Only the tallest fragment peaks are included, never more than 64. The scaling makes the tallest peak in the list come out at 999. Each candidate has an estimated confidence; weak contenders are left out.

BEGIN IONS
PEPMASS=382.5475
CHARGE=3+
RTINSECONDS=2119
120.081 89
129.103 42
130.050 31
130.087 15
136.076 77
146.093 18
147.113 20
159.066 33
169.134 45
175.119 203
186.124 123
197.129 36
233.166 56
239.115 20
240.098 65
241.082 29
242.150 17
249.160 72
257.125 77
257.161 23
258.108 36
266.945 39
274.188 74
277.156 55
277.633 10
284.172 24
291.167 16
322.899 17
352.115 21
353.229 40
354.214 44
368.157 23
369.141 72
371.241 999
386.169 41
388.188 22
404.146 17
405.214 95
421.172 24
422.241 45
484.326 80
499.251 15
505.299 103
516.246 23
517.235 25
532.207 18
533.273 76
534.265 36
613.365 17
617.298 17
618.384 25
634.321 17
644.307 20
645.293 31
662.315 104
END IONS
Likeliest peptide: YLQQELPVR
Confidence: firm
Modifications: none
Error: -3.0 ppm
Share of listed intensity explained: 75%
Bond coverage: 7 of 8
Organism: Homo sapiens
Observed mass: 1144.621 Da
Order not fixed by the main ion series: Y1-L2
Fragment annotation:
| m/z | ion |
|---|---|
| 371.241 | y3 |
| 175.119 | y1 |
| 186.124 | y3²⁺ |
| 662.315 | b5 |
| 405.214 | b3 |
| 484.326 | y4 |
| 136.076 | immonium Y |
| 257.125 | internal QQ |
| 533.273 | b4 |
| 274.188 | y2 |
| 249.160 | a2 |
| 240.098 | internal QE-H2O |
| 277.156 | b2 |
| 169.134 | internal PV-CO |
| 354.214 | y3-NH3 |
| 386.169 | internal QQE |
| 353.229 | y3-H2O |
| 258.108 | internal QE |
| 197.129 | internal PV |
| 645.293 | b5-NH3 |
| 516.246 | b4-NH3 |
| 257.161 | y2-NH3 |
| 368.157 | internal QQE-H2O |
| 388.188 | b3-NH3 |
| 644.307 | b5-H2O |
| 634.321 | a5 |
| 613.365 | y5 |
| 242.150 | internal LQ |
| 499.251 | internal LQQE |

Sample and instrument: The sample was prepared from Homo sapiens. Digest: trypsin. Peptides were fragmented with HCD.